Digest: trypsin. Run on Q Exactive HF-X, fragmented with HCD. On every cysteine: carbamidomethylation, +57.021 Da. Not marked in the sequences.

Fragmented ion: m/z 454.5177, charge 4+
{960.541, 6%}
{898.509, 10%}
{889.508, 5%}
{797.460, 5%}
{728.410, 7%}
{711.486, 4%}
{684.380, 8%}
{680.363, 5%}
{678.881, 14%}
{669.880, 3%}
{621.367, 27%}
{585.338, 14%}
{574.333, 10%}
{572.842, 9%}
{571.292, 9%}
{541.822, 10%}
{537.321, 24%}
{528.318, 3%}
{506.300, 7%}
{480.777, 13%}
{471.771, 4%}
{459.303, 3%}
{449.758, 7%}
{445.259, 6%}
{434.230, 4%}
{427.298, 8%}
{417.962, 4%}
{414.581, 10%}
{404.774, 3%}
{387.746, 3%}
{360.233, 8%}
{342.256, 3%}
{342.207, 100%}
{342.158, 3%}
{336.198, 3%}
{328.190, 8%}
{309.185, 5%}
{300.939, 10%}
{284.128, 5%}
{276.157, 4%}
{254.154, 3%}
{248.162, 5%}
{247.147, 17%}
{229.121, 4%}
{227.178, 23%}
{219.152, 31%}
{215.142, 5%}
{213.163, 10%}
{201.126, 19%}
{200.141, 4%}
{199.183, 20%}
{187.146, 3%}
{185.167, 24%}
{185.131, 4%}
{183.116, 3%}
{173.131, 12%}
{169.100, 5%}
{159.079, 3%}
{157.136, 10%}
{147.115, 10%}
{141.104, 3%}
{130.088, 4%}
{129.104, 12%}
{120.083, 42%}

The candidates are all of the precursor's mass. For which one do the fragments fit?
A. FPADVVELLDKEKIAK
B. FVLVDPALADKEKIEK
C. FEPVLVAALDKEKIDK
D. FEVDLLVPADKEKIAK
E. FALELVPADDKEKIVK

Answer: B (FVLVDPALADKEKIEK).

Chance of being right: 0.99
Ion assignments: 120.083 = Imm-F, 129.104 = y1-H2O, 130.088 = y1-NH3, 141.104 = internal PA-CO, 147.115 = y1, 157.136 = internal AL-CO, 169.100 = internal PA, 185.131 = internal AL, 185.167 = internal VL-CO, 213.163 = internal VL, 219.152 = a2, 247.147 = b2, 276.157 = y2, 284.128 = internal DPA, 328.190 = internal LVD, 360.233 = b3, 387.746 = y6++, 414.581 = y11+++, 445.259 = y7++, 459.303 = b4, 471.771 = y8-H2O++, 480.777 = y8++, 528.318 = y9-H2O++, 537.321 = y9++, 572.842 = y10++, 574.333 = b5, 585.338 = b11++, 621.367 = y11++, 669.880 = y12-H2O++, 678.881 = y12++, 728.410 = y13++, 889.508 = y7, 960.541 = y8